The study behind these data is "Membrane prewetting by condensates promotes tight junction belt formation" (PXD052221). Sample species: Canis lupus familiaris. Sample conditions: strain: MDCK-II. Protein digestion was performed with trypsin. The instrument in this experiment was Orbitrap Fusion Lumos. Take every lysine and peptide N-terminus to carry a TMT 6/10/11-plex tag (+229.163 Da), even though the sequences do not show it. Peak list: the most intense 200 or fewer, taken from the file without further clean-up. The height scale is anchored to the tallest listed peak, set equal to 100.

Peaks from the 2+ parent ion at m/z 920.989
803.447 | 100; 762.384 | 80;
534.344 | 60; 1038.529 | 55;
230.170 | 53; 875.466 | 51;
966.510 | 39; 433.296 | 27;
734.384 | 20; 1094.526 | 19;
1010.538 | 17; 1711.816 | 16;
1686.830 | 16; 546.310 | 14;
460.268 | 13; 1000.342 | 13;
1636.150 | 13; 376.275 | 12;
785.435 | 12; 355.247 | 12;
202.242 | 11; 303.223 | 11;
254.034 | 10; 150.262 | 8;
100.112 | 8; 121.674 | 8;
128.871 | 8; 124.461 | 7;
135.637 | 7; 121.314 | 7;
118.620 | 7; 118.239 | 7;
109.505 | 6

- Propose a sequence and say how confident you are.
  1) TNTSEIYPGDTGK | 0.99

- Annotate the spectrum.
  230.170 = tag ion, 303.223 = a1, 376.275 = y1, 433.296 = y2, 534.344 = y3, 546.310 = b3, 734.384 = a5, 762.384 = b5, 785.435 = y6-H2O, 803.447 = y6, 875.466 = b6, 966.510 = y7, 1010.538 = a7, 1038.529 = b7

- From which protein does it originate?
  Rab3 GTPase-activating protein catalytic subunit (RAB3GAP1, A0A8C0SFK0), residues 582 to 594; it is shared, with other genes numbering 6.